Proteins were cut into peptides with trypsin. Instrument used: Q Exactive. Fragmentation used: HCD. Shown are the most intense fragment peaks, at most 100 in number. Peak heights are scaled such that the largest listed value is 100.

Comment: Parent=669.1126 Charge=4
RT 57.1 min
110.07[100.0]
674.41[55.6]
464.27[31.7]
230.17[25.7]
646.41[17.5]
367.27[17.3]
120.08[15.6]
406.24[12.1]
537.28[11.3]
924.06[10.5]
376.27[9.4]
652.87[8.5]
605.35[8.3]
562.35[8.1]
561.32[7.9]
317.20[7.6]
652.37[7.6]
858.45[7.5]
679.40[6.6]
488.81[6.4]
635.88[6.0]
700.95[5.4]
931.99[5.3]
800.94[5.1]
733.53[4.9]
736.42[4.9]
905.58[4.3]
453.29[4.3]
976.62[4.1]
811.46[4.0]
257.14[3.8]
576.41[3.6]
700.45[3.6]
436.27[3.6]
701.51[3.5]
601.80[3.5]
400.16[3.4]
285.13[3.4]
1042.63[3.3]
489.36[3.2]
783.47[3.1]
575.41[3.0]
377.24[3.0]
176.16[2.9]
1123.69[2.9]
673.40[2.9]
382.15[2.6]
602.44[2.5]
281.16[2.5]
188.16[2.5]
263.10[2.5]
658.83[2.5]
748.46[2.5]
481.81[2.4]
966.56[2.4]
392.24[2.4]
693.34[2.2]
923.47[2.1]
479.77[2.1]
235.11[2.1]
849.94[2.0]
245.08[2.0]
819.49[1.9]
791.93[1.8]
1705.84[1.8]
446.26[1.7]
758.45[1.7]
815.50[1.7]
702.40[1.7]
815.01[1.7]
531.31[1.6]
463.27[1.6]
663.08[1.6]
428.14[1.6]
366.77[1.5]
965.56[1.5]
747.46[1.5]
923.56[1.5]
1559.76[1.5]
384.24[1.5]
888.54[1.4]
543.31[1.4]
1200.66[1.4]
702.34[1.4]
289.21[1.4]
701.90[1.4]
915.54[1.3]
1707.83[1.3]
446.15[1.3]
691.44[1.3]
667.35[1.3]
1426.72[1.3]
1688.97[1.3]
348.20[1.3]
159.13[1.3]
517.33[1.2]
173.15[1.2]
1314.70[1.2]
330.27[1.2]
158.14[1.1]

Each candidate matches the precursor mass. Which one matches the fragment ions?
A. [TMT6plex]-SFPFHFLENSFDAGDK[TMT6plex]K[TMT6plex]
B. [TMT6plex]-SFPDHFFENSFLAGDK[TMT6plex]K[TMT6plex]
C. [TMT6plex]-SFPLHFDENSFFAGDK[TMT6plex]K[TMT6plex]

Answer: C
In terms of matched b and y ions, the counts are 10 for A, 10 for B and 27 for C.

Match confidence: confident
Peak assignments: 110.07 -> imm(H) | 674.41 -> b(4) | 464.27 -> b(2) | 230.17 -> tag ion | 646.41 -> a(4) | 367.27 -> y(2)²⁺ | 120.08 -> imm(F) | 406.24 -> b(5)²⁺ | 537.28 -> b(7)²⁺ | 376.27 -> y(1) | 562.35 -> y(6)²⁺ | 561.32 -> b(3) | 317.20 -> b(1) | 858.45 -> y(11)²⁺ | 679.40 -> y(8)²⁺ | 488.81 -> y(5)²⁺ | 635.88 -> y(7)²⁺ | 931.99 -> y(12)²⁺ | 800.94 -> y(10)²⁺ | 733.53 -> y(2) | 736.42 -> y(9)²⁺ | 905.58 -> y(4) | 453.29 -> y(4)²⁺ | 976.62 -> y(5) | 811.46 -> b(5) | 257.14 -> internal HF-CO | 436.27 -> a(2) | 601.80 -> b(8)²⁺ | 400.16 -> internal HFD | 285.13 -> internal HF | 783.47 -> a(5) | 1123.69 -> y(6) | 263.10 -> internal FD | 658.83 -> b(9)²⁺ | 693.34 -> b(10)-H2O²⁺ | 923.47 -> y(12)-NH3²⁺ | 479.77 -> b(6)²⁺ | 235.11 -> internal SF | 849.94 -> y(11)-NH3²⁺ | 245.08 -> internal DE | 791.93 -> y(10)-H2O²⁺ | 446.26 -> b(2)-H2O | 543.31 -> b(3)-H2O | 702.34 -> b(10)²⁺ | 289.21 -> a(1) | 446.15 -> internal DENS | 667.35 -> y(13)³⁺ | 348.20 -> internal PLH